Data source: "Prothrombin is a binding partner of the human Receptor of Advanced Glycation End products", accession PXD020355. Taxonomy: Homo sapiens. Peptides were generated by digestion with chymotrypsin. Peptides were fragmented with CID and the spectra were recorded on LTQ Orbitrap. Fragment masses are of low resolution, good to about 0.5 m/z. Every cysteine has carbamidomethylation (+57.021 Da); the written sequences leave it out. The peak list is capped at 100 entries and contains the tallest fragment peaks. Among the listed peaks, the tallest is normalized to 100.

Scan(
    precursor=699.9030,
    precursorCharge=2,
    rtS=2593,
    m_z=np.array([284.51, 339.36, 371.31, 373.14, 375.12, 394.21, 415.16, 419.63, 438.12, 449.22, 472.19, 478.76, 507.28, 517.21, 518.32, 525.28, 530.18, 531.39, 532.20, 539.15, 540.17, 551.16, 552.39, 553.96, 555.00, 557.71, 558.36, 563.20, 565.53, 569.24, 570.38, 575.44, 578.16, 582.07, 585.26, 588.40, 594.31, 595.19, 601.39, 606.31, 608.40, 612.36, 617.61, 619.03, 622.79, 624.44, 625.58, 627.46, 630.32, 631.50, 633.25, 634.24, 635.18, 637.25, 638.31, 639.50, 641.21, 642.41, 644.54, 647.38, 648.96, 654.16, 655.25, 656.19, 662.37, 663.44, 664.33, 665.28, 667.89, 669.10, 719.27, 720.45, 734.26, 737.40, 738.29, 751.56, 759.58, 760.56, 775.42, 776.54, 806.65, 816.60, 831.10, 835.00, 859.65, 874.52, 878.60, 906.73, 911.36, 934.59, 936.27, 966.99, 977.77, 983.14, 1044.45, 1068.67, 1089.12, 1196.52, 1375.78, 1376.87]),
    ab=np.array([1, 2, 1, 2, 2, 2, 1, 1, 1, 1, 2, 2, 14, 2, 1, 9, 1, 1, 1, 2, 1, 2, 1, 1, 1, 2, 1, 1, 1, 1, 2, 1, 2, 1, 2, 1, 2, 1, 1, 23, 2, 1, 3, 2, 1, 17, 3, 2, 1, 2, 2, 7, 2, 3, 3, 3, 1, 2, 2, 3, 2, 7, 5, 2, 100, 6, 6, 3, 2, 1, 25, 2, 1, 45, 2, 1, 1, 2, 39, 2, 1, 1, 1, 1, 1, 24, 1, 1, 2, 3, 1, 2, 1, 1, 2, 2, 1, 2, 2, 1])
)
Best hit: SVPAGIVIPSFQAL (0.99)
Modified residues: none
Elemental formula: C66H107N15O18
Calculated monoisotopic mass: 1397.7919 Da
Precursor mass error: -0.3 ppm
Matched intensity: 61%
Backbone bonds with an ion: 3 of 13
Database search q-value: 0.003
Organism: Homo sapiens
Annotation: {"662.37": "y6", "737.40": "b8", "775.42": "y7", "874.52": "y8", "606.31": "b7-H2O", "624.44": "b7", "507.28": "b6-H2O", "525.28": "b6", "663.44": "y6 iso1", "625.58": "b7 iso1", "394.21": "b5-H2O", "776.54": "y7 iso1", "738.29": "b8 iso1"}